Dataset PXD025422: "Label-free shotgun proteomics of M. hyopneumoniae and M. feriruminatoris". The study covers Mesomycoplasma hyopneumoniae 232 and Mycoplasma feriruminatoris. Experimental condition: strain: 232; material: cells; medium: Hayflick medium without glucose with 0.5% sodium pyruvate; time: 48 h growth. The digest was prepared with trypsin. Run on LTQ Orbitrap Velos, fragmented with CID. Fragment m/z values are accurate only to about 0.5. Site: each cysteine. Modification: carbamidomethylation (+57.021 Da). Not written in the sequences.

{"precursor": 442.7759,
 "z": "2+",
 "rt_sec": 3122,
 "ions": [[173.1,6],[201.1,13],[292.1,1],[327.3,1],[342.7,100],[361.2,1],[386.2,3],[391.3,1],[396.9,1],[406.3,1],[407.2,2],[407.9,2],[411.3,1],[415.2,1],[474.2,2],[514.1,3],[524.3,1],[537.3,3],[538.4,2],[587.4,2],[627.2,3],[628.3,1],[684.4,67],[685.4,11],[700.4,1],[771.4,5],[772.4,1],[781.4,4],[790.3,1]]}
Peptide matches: {"ISPILVDK": "99%"}
Modifications: none
Formula: C41H73N9O12
Calculated monoisotopic mass: 883.5379 Da
Precursor error: -0.7 ppm
Bonds covered: 4 of 7
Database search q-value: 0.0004
What each peak is: a2 173.1, b2 201.1, y6 2+ 342.7, y3 361.2, y7 2+ 386.2, b4 411.3, y4 474.2, b5 524.3, y6 684.4, y6 M+1 685.4, y7 771.4, y7 M+1 772.4